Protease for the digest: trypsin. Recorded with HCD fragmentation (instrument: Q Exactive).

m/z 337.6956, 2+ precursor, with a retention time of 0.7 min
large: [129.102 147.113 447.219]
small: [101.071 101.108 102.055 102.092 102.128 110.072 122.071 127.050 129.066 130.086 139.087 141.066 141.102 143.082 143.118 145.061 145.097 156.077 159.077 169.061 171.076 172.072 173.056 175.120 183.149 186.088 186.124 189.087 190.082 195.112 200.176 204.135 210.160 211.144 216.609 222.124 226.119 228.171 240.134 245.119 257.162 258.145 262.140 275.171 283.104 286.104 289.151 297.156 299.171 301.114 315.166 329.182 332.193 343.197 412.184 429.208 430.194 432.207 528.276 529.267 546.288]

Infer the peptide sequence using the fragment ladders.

The precursor at m/z 337.6956 with charge 2+ has a neutral mass of 673.377 Da.

y series read C-terminus first; origin at water plus a proton (19.018):
y1 147.113: +128.095 = K
y2 204.135: +57.022 = G
y3 275.171: +71.036 = A
y 546.288: +271.117 = maybe D + R; order not shown
What is left from the last y ion to MH+: 128.10 = K

b series read N-terminus first; origin at a proton (1.007):
b2 258.145: +257.138 = maybe E + K, or R + T; order not shown
b3 329.182: +71.037 = A
b 528.276: +199.094 = maybe A + Q; order not shown
How far from the last b ion to MH+ minus water? 128.10 = K

The complement of y 546.288 lies 129.04 from b 258.145: E
The complement of y 275.171 lies 71.04 from b 329.182: A

With a calculated mass of 673.376 Da, KEAAAGK is the matched peptide.

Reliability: high, 98%
Annotated peaks: 129.102 y1-H2O, 147.113 y1, 130.086 y1-NH3, 546.288 y6, 258.145 b2, 240.134 b2-H2O, 329.182 b3, 101.108 a1, 275.171 y3, 257.162 y3-H2O, 528.276 b6, 529.267 y6-NH3, 102.055 imm. E, 186.124 y2-H2O, 204.135 y2